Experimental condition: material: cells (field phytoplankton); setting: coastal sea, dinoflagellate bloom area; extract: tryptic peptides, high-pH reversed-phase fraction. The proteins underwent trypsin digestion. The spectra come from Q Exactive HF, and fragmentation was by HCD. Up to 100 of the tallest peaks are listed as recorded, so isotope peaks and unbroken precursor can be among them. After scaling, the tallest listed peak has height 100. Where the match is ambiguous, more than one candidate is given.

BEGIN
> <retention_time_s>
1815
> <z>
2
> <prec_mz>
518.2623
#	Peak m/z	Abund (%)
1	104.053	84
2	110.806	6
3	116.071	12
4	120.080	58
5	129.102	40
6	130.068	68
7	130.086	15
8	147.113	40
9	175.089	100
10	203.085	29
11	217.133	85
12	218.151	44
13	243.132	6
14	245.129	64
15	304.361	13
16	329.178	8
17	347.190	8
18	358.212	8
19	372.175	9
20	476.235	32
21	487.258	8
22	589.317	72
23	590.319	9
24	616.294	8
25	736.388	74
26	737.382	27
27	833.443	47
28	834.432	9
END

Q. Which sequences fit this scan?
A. MAPFIEEAK 99%

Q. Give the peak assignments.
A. 175.089 (a2), 217.133 (internal PF-CO), 104.053 (imm M), 736.388 (y6), 589.317 (y5), 245.129 (internal PF), 120.080 (imm F), 833.443 (y7), 218.151 (y2), 147.113 (y1), 129.102 (y1-H2O), 476.235 (y4), 203.085 (b2), 130.086 (y1-NH3), 590.319 (y5 isotope), 372.175 (internal IEE), 347.190 (y3), 616.294 (internal PFIEE), 487.258 (internal PFIE), 358.212 (internal PFI), 329.178 (y3-H2O), 243.132 (internal IE)

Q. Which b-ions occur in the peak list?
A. b2.

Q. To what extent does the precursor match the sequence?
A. Using the theoretical m/z of 518.2626, one obtains an error of -0.6 ppm.

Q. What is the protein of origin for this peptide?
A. C3H1-type domain-containing protein (PCOR1329_LOCUS19522, A0ABN9RCE4, Prorocentrum cordatum), residues 2269 to 2277; number of other genes with the same peptide: 1.